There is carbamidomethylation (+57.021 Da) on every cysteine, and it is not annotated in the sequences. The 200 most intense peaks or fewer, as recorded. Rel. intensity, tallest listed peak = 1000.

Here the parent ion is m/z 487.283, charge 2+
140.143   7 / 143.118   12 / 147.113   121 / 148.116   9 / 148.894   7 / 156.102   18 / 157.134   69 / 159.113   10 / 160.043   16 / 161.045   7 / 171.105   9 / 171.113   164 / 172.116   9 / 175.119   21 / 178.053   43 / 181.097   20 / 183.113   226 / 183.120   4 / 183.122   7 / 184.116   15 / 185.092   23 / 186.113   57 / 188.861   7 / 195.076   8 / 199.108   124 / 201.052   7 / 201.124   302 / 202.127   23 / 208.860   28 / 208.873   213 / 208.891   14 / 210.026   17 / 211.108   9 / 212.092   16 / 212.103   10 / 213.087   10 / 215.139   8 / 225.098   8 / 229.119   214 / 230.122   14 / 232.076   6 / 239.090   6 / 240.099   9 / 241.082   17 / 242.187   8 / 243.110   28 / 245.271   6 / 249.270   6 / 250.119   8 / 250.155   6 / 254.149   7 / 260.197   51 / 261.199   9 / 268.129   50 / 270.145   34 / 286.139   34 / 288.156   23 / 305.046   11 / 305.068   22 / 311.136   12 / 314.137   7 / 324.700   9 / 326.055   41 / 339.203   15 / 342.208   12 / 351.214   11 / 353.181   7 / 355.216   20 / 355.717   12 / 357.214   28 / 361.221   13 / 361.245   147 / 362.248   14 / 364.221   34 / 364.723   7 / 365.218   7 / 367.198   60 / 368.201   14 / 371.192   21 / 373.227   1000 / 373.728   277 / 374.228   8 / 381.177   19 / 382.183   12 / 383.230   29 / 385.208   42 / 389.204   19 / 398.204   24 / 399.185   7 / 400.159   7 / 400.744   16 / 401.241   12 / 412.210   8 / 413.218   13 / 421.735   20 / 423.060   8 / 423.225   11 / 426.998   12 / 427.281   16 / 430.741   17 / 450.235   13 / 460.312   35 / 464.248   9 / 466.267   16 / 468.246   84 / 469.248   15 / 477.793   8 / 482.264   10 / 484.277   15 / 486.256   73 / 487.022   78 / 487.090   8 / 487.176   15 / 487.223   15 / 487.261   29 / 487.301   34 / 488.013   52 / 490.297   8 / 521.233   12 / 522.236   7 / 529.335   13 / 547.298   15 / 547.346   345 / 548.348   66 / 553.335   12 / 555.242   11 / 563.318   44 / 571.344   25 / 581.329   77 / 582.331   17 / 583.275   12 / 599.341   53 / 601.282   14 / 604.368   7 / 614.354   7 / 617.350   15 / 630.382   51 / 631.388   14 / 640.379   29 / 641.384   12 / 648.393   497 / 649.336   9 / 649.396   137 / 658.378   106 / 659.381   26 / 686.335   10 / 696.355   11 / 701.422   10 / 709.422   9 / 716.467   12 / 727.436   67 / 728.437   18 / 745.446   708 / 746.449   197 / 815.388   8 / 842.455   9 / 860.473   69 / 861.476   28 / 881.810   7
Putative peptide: LDPTSVTLK, 90%
Molecular formula: C43H76N10O15
Theoretical neutral mass: 972.5492 Da
Intensity explained: 69%
Measured neutral mass: 972.551 Da
Fragment assignments: 373.23: y7++, 745.45: y7, 648.39: y6, 547.35: y5, 201.12: a2, 373.73: y7++ isotope, 229.12: b2, 746.45: y7 isotope, 171.11: int. PT-CO, 361.25: y3, 649.40: y6 isotope, 199.11: int. PT, 147.11: y1, 486.26: int. PTSVT, 860.47: y8, 727.44: y7-H2O, 548.35: y5 isotope, 599.34: int. PTSVTL, 630.38: y6-H2O, 260.20: y2, 268.13: int. PTS-H2O, 385.21: int. PTSV, 460.31: y4, 286.14: int. PTS, 364.22: y7-H2O++, 270.15: int. TSV-H2O, 861.48: y8 isotope, 202.13: a2 isotope, 185.09: int. DP-CO, 288.16: int. TSV, 181.10: int. PT-H2O, 421.74: y8-H2O++, 389.20: int. TSVT, 728.44: y7-H2O isotope, 430.74: y8++, 631.39: y6-H2O isotope, 230.12: b2 isotope, 362.25: y3 isotope, 529.34: y5-H2O, 401.24: int. SVTL, 696.36: b7-H2O, 213.09: int. DP, 261.20: y2 isotope, 211.11: b2-H2O, 148.12: y1 isotope, 324.70: y6++, 172.12: int. PT-CO isotope, 842.46: y8-H2O, 215.14: int. TL, 374.23: y7++ 2nd isotope, 242.19: y2-H2O, 314.14: int. DPT, 364.72: y7-H2O++ isotope

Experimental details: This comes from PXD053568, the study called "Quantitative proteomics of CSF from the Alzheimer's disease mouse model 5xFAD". The sample derives from Mus musculus. Sample details: material: cerebrospinal fluid. The proteins had been digested by trypsin. Spectra were recorded on Q Exactive HF using HCD fragmentation.